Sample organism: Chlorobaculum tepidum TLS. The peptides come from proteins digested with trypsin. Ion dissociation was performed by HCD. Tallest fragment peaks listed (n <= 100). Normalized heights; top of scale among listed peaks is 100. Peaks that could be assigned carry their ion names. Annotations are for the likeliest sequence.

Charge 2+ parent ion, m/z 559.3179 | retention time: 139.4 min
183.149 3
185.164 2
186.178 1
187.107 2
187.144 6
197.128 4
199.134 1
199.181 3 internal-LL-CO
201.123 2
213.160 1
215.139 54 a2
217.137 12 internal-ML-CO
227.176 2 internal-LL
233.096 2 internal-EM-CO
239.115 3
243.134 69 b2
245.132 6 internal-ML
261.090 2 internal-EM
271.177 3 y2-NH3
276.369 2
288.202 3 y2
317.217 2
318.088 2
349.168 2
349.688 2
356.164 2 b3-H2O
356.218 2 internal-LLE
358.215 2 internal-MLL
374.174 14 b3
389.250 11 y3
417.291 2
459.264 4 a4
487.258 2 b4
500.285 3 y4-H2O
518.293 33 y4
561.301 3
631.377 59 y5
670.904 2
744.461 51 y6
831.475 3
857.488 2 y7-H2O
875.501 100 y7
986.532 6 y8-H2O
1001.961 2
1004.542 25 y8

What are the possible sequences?
* LEMLLETLR [high]

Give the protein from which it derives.
Bacteriochlorophyllide d C-20 methyltransferase (bchU, Q8KGE0), residues 60 to 68.

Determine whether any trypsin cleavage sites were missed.
Zero missed sites.

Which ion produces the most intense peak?
Peak at m/z 875.501, assigned y7: the last 7 residues (MLLETLR), charge 1+.